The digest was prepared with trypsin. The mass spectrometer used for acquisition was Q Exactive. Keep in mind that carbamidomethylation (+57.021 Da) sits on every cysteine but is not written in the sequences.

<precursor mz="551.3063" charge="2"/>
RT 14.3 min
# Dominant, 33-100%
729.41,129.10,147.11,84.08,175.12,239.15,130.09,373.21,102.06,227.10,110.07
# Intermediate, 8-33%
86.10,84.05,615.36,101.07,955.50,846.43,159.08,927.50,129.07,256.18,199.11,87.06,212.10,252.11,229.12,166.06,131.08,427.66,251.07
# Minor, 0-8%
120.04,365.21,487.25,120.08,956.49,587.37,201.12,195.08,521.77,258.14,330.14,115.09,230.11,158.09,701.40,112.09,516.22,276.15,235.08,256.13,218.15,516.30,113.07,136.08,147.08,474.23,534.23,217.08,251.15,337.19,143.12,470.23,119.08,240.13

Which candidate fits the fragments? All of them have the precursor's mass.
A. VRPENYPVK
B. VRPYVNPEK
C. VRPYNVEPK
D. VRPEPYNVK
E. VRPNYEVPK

B

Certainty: confident
Peaks accounted for: Imm-E-H2O 84.05, Imm-K-NH3 84.08, Imm-N 87.06, Imm-E 102.06, Imm-R-NH3 112.09, y(1)-H2O 129.10, y(1)-NH3 130.09, Imm-Y 136.08, y(1) 147.11, b(2)-NH3 239.15, b(2) 256.18, y(2)-H2O 258.14, y(2) 276.15, b(6)^2 365.21, y(3) 373.21, y(4)-NH3 470.23, y(4) 487.25, b(4) 516.30, a(5) 587.37, b(5) 615.36, b(6) 729.41, y(7) 846.43, b(8) 955.50